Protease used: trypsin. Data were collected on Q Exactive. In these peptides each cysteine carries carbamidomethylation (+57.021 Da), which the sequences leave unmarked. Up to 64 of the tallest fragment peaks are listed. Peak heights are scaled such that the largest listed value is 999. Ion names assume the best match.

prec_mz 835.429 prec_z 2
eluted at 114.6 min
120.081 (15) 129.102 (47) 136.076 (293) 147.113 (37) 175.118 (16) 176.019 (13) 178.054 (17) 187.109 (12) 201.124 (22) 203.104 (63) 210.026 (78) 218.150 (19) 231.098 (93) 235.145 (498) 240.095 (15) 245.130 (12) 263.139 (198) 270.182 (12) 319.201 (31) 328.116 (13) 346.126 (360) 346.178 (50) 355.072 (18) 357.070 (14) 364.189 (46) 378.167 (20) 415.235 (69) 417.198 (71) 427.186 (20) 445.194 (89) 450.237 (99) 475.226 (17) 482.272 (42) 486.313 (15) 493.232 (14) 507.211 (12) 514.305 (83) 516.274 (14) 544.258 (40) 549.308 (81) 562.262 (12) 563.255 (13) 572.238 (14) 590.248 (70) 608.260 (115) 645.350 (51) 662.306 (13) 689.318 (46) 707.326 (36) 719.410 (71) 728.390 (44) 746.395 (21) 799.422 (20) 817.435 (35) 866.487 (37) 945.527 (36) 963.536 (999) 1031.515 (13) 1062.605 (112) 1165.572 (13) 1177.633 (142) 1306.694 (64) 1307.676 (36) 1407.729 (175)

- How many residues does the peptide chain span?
  The peptide has 15 residues.

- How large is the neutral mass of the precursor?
  Computed: 1668.843 Da. Method: (m/z − 1.00728) × 2.

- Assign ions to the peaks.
  y1: 147.113
y2: 218.150
y3: 319.201
y4: 450.237
y5: 549.308
y7: 719.410
y8: 866.487
y9: 963.536
y9++: 482.272
y10: 1062.605
y11: 1177.633
y13: 1407.729
b2: 263.139
b3: 364.189
b4: 493.232
b5: 608.260
b6: 707.326
y1-H2O: 129.102
y2-NH3: 201.124
y9-H2O: 945.527
b2-H2O: 245.130
b3-H2O: 346.178
b4-H2O: 475.226
b5-H2O: 590.248
b6-H2O: 689.318
a2: 235.145
int. TE-CO: 203.104
int. TE: 231.098
int. GLV: 270.182
int. TED-H2O: 328.116
int. TED: 346.126
int. PFGL: 415.235
int. VTED: 445.194
int. PFGLV: 514.305
int. PFGLVM: 645.350
immonium F: 120.081
immonium Y: 136.076

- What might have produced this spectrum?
  YVTEDVPFGLVMTAK - 99%

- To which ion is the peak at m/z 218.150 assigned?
  Peak at m/z 218.150, assigned y2: the last 2 residues (AK), charge 1+.

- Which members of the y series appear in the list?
  y1, y2, y3, y4, y5, y7, y8, y9, y10, y11 and y13.